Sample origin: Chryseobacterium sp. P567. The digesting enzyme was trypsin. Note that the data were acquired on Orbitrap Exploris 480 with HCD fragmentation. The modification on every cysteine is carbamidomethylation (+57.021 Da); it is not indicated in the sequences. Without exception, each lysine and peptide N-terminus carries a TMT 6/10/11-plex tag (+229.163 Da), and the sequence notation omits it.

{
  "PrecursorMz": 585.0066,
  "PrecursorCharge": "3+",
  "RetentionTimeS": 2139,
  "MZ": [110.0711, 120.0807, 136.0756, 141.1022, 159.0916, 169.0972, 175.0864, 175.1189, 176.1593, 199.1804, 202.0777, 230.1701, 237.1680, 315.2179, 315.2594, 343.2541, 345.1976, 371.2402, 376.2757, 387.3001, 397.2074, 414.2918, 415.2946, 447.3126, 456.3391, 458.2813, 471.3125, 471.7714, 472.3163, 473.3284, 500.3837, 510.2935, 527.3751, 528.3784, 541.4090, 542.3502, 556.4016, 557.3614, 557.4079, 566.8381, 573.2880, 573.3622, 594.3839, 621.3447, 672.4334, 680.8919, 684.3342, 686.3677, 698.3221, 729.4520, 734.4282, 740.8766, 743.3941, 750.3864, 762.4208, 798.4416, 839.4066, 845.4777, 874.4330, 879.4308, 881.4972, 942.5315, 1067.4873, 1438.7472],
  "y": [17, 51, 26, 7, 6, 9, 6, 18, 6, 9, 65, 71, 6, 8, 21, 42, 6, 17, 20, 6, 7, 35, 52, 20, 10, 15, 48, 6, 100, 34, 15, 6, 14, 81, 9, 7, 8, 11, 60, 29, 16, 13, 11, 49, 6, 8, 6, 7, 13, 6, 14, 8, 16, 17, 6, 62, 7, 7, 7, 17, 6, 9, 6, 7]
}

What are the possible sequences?
#1 YLDLFNERPK - 0.99

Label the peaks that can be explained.
120.0807: immonium F
136.0756: immonium Y
230.1701: whole tag
237.1680: y2^2
315.2179: y3^2
376.2757: y1
473.3284: y2
510.2935: y6^2
566.8381: y7^2
621.3447: b3
680.8919: y9^2
734.4282: b4
881.4972: b5

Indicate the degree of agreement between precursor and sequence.
Compared with the calculated m/z (585.0065), the error amounts to +0.2 ppm.

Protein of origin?
Coproporphyrinogen-III oxidase (AOB46_05760, A0A0N0IXN5, Chryseobacterium indologenes), residues 94 to 103.